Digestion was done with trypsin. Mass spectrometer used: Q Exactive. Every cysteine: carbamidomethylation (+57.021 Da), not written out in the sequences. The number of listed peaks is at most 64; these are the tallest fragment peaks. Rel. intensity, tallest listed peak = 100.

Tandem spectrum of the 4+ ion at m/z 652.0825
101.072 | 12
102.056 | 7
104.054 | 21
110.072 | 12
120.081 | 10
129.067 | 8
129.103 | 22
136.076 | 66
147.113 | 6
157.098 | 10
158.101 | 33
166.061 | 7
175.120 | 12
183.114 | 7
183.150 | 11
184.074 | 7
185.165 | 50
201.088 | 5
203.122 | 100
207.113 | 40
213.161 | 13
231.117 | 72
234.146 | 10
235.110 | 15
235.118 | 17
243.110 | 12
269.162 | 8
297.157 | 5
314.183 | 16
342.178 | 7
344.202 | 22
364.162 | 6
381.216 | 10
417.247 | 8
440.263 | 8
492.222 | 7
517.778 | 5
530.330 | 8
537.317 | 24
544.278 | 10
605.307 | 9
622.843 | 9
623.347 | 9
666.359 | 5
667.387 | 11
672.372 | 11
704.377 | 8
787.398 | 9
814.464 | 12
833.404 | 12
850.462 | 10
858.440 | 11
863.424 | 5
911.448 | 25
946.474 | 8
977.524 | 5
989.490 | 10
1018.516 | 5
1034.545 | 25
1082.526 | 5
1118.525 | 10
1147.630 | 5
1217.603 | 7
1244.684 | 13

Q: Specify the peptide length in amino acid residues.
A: 24 residues long.

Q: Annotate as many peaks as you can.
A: 147.113 = y1, 234.146 = y2, 381.216 = y3, 544.278 = y4, 672.372 = y5, 787.398 = y6, 858.440 = y7, 989.490 = y8, 1118.525 = y9, 1217.603 = y10, 911.448 = y15²⁺, 231.117 = b2, 344.202 = b3, 129.103 = y1-H2O, 203.122 = a2, 129.067 = int GA, 157.098 = int VG, 185.165 = int VL-CO, 207.113 = int FS-CO, 213.161 = int VL, 235.110 = int FS, 235.118 = int PH, 243.110 = int GAGG, 364.162 = int PHE, 492.222 = int PHEQ, 605.307 = int PHEQL, 704.377 = int PHEQLV, 101.072 = immonium Q, 102.056 = immonium E, 104.054 = immonium M, 110.072 = immonium H, 120.081 = immonium F, 136.076 = immonium Y

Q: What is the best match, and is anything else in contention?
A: MVLVGAGGVPHEQLVEMADKYFSK - secure, 99%

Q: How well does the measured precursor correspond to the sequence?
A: The calculated m/z equals 652.0843; accordingly, the error equals -2.7 ppm.

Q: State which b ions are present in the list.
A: b2 and b3.

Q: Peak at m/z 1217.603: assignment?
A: The signal at m/z 1217.603 corresponds to y10, namely the last 10 residues (VEMADKYFSK), charge 1+.

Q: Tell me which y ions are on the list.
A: y1, y2, y3, y4, y5, y6, y7, y8, y9, y10 and y15.